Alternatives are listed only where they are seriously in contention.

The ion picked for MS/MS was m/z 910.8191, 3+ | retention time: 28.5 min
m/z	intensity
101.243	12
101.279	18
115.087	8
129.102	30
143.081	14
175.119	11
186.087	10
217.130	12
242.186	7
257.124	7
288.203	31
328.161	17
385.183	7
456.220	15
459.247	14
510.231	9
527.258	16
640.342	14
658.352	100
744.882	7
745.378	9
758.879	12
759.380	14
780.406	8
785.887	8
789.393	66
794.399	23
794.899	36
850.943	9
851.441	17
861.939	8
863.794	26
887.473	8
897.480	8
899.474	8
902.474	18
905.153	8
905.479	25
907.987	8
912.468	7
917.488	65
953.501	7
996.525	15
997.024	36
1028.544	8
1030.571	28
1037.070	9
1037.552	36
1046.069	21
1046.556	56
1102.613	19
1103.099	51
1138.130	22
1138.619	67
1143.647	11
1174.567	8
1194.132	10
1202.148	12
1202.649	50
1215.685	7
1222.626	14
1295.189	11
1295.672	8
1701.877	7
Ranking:
1. AAGQQAIVSNREAGYALIKMPSGEIR (99%)
Modifications: none
Monoisotopic mass: 2729.4283 Da
Precursor mass error: +2.6 ppm
Backbone bonds with an ion: 14 of 25
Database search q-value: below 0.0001
Protein: Large ribosomal subunit protein uL2 (rplB, B2UMT7)
Organism: Akkermansia muciniphila
Measured neutral mass: 2729.435 Da
Order taken from the database: G3-Q4, S9-Y15, P21-E24
Marked peaks:
101.243	12	?
101.279	18	?
115.087	8	a(2)+
129.102	30	?
143.081	14	b(2)+
175.119	11	y(1)+
186.087	10	int. GQ
217.130	12	?
242.186	7	int. IK
257.124	7	int. QQ
288.203	31	y(2)+
328.161	17	b(4)+
385.183	7	int. AGQQ
456.220	15	b(5)+
459.247	14	y(8)++
510.231	9	b(6)-NH3+
527.258	16	b(6)+
640.342	14	b(7)+
658.352	100	y(6)+
744.882	7	?
745.378	9	?
758.879	12	b(15)++
759.380	14	b(15)++ 13C
780.406	8	?
785.887	8	b(16)-NH3++
789.393	66	y(7)+
794.399	23	b(16)++
794.899	36	b(16)++ 13C
850.943	9	b(17)++
851.441	17	b(17)++ 13C
861.939	8	?
863.794	26	?
887.473	8	y(16)-NH3++
897.480	8	?
899.474	8	y(8)-H2O+
902.474	18	?
905.153	8	?
905.479	25	?
907.987	8	?
912.468	7	?
917.488	65	y(8)+
953.501	7	?
996.525	15	y(18)++
997.024	36	y(18)++ 13C
1028.544	8	b(20)-NH3++
1030.571	28	y(9)+
1037.070	9	?
1037.552	36	?
1046.069	21	?
1046.556	56	?
1102.613	19	?
1103.099	51	?
1138.130	22	?
1138.619	67	?
1143.647	11	y(10)+
1174.567	8	?
1194.132	10	?
1202.148	12	y(22)++
1202.649	50	?
1215.685	7	?
1222.626	14	?
1295.189	11	?
1295.672	8	?
1701.877	7	?

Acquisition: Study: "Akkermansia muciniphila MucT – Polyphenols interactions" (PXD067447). The biological source of the sample is Akkermansia muciniphila ATCC BAA-835. The sample: strain: MucT (ATCC BAA-835); material: cells; medium: basal medium; treatment: vehicle control; time: 12 h. Protein cleavage by trypsin. MS2 spectra: HCD, acquired on Orbitrap Exploris 480.